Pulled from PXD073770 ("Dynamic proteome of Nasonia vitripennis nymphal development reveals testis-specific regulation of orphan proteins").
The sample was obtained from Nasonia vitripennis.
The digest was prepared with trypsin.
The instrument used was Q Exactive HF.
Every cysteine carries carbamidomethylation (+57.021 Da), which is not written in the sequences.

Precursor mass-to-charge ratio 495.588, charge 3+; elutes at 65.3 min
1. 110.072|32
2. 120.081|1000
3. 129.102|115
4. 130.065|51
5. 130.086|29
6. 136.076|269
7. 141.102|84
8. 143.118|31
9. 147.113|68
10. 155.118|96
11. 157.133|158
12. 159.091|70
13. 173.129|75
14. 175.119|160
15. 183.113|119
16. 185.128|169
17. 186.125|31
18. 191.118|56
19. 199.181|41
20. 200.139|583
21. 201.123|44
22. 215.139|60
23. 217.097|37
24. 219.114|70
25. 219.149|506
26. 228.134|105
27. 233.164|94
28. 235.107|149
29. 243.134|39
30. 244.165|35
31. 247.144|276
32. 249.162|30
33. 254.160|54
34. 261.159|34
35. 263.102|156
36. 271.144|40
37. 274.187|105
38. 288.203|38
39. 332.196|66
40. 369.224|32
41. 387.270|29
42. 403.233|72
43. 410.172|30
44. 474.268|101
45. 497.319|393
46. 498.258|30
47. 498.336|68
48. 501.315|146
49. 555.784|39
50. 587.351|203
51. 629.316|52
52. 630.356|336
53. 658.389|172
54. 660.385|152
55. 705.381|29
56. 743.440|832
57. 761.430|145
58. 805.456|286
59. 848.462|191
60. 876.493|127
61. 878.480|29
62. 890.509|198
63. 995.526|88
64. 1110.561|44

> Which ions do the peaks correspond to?
  147.113 y1 +K
  244.165 y2 +P
  497.319 y4 +PR
  249.162 y4²⁺
  660.385 y5 +Y
  761.430 y6 +T
  848.462 y7 +S
  995.526 y8 +F
  1110.561 y9 +D
  555.784 y9²⁺
  629.316 y10²⁺ +F
  228.134 b2 +NI
  129.102 y1-H2O
  130.086 y1-NH3
  200.139 a2
  410.172 int(FDF)
  120.081 imm(F)
  136.076 imm(Y)

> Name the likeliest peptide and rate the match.
1. NIFDFSTYPRPK, probability 99%
Further peaks fit a co-eluting peptide: IAFALAEVR, 2+, precursor 495.29. Ions: y1 175.119, b2 185.128, y2 274.187, b3 332.196, b4 403.233, y4 474.268, b6 587.351, y6 658.389, y7 805.456, y8 876.493